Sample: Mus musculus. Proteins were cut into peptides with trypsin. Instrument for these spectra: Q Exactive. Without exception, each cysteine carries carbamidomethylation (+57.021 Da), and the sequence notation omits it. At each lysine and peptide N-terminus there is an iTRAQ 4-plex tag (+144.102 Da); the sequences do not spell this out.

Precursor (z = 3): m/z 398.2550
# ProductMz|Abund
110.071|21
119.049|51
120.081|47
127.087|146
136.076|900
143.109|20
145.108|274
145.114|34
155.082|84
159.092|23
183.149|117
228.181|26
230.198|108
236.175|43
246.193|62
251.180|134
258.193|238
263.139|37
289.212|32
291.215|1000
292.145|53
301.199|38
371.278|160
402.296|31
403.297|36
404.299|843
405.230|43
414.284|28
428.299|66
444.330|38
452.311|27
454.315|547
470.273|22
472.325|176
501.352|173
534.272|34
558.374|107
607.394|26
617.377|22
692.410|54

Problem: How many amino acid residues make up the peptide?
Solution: A total of 8 residues.

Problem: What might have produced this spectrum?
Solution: ILTYGPLK (confidence 0.99)

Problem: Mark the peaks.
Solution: {"127.087": "internal GP-CO", "136.076": "imm Y", "145.108": "cleaved tag", "155.082": "internal GP", "230.198": "a(1)", "251.180": "y(3)++", "258.193": "b(1)", "291.215": "y(1)", "371.278": "b(2)", "404.299": "y(2)", "444.330": "a(3)", "454.315": "b(3)-H2O", "472.325": "b(3)", "501.352": "y(3)", "558.374": "y(4)", "617.377": "b(4)-H2O", "692.410": "b(5)"}

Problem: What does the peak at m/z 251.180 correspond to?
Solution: You are looking at y(3)++ at m/z 251.180, which corresponds to the last 3 residues (PLK), charge 2+.

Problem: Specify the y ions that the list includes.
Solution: y1, y2, y3 and y4.

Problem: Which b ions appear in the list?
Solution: b1, b2, b3 and b5.